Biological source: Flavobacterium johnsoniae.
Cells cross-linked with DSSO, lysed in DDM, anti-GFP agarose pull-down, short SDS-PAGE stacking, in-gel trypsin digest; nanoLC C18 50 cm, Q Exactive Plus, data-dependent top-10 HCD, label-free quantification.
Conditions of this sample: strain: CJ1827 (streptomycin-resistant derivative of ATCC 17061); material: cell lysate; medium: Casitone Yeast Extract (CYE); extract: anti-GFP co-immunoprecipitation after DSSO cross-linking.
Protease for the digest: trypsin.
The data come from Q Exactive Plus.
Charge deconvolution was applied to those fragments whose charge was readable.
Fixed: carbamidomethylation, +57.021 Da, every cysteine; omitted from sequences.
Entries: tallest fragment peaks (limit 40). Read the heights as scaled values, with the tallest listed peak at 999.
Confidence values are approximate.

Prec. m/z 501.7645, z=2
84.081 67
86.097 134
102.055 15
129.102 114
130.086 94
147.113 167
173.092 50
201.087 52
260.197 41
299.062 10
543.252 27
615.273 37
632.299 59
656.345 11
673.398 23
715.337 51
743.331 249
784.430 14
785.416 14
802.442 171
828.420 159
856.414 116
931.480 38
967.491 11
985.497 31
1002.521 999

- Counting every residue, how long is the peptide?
  The peptide is 8 residues long.

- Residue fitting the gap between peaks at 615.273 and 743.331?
  Peak-to-peak difference 128.058; matches glutamine (Q), residue mass 128.059.

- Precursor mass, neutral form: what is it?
  1001.514 Da, found by subtracting 1.00728 from the m/z and multiplying the difference by 2.

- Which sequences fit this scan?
  AEEREQIK
Chance of being right: 99%

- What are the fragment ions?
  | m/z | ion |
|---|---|
| 84.081 | imm(K-NH3) |
| 86.097 | imm(L/I) |
| 102.055 | imm(E) |
| 129.102 | y1-H2O |
| 130.086 | y1-NH3 |
| 147.113 | y1 |
| 173.092 | a2 |
| 201.087 | b2 |
| 260.197 | y2 |
| 543.252 | int EREQ |
| 615.273 | b5 |
| 673.398 | y5 |
| 715.337 | a6 |
| 743.331 | b6 |
| 784.430 | y6-H2O |
| 785.416 | y6-NH3 |
| 802.442 | y6 |
| 828.420 | a7 |
| 856.414 | b7 |
| 931.480 | y7 |
| 1002.521 | prec |

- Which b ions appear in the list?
  b2, b5, b6 and b7.

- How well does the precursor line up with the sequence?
  m/z calculated: 501.7644. Resulting error: +0.3 ppm.

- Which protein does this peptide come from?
  Keratin, type II cytoskeletal 6A (KRT6A, P02538, Homo sapiens), residues 161 to 168; number of other genes with the same peptide: 1.

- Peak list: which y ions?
  y1, y2, y5, y6 and y7.